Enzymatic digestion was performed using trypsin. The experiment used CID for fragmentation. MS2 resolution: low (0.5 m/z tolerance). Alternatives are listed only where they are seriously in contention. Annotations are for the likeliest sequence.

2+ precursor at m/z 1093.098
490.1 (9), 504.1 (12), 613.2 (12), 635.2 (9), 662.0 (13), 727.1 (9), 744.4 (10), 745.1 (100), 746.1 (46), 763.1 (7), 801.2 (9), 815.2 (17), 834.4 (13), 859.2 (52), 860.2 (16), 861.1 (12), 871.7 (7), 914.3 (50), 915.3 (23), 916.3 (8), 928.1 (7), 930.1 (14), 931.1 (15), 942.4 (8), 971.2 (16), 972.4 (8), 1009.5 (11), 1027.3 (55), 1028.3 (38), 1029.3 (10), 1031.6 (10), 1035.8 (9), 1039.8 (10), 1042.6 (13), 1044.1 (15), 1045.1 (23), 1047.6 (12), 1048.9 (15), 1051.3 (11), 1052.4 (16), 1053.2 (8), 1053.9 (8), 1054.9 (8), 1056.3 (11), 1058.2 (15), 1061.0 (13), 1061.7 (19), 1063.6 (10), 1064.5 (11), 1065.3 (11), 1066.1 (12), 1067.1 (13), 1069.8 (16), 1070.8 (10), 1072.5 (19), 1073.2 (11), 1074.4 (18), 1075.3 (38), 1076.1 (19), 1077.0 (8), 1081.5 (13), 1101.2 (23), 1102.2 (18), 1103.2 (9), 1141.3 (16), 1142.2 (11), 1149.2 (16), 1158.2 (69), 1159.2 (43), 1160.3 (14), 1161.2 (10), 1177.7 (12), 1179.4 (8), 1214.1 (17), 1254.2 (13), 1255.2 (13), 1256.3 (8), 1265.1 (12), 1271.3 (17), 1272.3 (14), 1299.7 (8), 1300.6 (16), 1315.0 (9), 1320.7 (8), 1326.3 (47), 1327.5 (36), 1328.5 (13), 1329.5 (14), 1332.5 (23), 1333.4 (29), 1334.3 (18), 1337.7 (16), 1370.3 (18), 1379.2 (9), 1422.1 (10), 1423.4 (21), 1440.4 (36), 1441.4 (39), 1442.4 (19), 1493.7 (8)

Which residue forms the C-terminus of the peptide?
It is lysine (K).

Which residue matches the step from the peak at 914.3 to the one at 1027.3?
Spacing 113.0 -> leucine or isoleucine (L/I), residue mass 113.1.

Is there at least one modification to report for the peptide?
No, nothing to report.

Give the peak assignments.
[(745.1, "y7+"), (859.2, "y8+ +N"), (930.1, "y9+ +A"), (1044.1, "y10+ +N"), (1101.2, "y11+ +G"), (1158.2, "y12+ +G"), (1271.3, "y13+ +L"), (1370.3, "y14+ +V"), (1441.4, "y15+ +A"), (815.2, "b8+"), (914.3, "b9+ +V"), (1027.3, "b10+ +L"), (1141.3, "b12+ +GG"), (1440.4, "b15+ +NAN"), (942.4, "y19-H2O++"), (746.1, "y7+ iso1"), (860.2, "y8+ iso1"), (915.3, "b9+ iso1"), (1028.3, "b10+ iso1"), (1102.2, "y11+ iso1"), (1142.2, "b12+ iso1"), (1159.2, "y12+ iso1"), (1272.3, "y13+ iso1"), (1442.4, "y15+ iso1")]

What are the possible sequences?
IVAAYLLAVLGGNANPSADDLK - 99%